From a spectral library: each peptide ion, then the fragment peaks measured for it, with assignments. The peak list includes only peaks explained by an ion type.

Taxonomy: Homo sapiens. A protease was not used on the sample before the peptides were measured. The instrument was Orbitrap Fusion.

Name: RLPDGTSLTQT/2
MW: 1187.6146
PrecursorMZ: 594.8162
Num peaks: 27
101.071 16 immonium Q
120.065 19 y1
230.114 84 y2-H2O
231.098 38 y2-NH3
248.124 46 y2
270.192 29 b2
349.172 26 y3
355.185 18 b7-H2O++
465.245 25 b4-NH3
471.257 41 b9++
482.272 78 b4
539.294 19 b5
549.290 14 y5
612.347 20 a6
622.332 20 b6-H2O
640.342 49 b6
699.377 52 a7
709.363 71 b7-H2O
727.374 149 b7
840.458 209 b8
913.511 67 a9
919.436 20 y9
923.493 131 b9-H2O
941.505 183 b9
1051.555 95 b10-H2O
1069.555 175 b10
1188.622 999 precursor
Assignment confidence: 99%

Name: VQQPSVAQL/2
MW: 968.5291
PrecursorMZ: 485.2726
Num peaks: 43
84.044 264 immonium Q-NH3
86.096 317 immonium L/I
101.071 304 immonium Q
132.102 327 y1
143.118 28 int VA-CO
159.113 42 int SV-CO
167.081 67 int PS-H2O
171.113 34 int VA
185.092 74 int PS
187.108 23 int SV
200.103 330 int AQ
211.108 70 b2-NH3
228.134 369 b2
242.150 215 y2-H2O
243.134 207 y2-NH3
257.125 89 int QQ
260.161 170 y2
266.150 101 int PSV-H2O
284.161 101 int PSV
295.141 40 int QPS-H2O
299.172 51 int VAQ
313.151 32 int QPS
314.171 160 y3-NH3
331.198 288 y3
339.167 54 b3-NH3
355.198 98 int PSVA
356.194 467 b3
430.266 31 y4
483.257 153 int PSVAQ
522.268 92 b5-H2O
540.279 139 b5
597.326 56 y6-NH3
614.351 355 y6
621.336 314 b6-H2O
639.347 999 b6
692.373 67 b7-H2O
693.364 36 b7-NH3
710.383 415 b7
724.400 54 y7-H2O
742.410 114 y7
820.432 29 b8-H2O
821.419 34 b8-NH3
838.441 731 b8
Assignment confidence: 99%